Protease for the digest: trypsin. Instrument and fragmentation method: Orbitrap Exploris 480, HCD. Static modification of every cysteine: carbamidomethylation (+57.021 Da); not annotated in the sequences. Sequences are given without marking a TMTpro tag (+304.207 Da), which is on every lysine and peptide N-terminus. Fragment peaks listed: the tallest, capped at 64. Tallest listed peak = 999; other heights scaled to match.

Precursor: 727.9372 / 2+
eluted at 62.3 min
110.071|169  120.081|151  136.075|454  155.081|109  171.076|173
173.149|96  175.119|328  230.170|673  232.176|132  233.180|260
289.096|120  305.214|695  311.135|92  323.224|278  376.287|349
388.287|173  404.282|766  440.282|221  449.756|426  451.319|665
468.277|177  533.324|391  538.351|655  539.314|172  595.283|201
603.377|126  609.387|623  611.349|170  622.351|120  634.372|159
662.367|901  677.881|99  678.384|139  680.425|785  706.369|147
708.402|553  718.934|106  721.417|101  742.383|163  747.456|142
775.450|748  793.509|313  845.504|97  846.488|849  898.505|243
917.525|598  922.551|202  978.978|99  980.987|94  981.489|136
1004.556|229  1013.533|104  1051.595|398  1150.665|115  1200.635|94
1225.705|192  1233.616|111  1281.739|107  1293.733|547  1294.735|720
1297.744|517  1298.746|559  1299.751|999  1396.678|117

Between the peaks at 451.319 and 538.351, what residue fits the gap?
The separation is 87.032, consistent with serine (S) at residue mass 87.032.

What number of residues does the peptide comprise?
Its length is 8 residues.

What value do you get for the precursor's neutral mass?
1453.860 Da = 2 × (m/z − 1.00728).

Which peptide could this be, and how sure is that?
VEEIAASK, probability 0.99

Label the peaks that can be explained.
305.214  intact tag
376.287  a(1)
404.282  b(1)
451.319  y(1)
533.324  b(2)
538.351  y(2)
609.387  y(3)
634.372  a(3)
662.367  b(3)
680.425  y(4)
718.934  prec-H2O++
747.456  a(4)
775.450  b(4)
793.509  y(5)
846.488  b(5)
917.525  b(6)
922.551  y(6)
1004.556  b(7)
1051.595  y(7)

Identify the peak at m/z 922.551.
m/z 922.551 is labelled y(6), which refers to the last 6 residues (EIAASK), charge 1+.

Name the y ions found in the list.
y1, y2, y3, y4, y5, y6 and y7.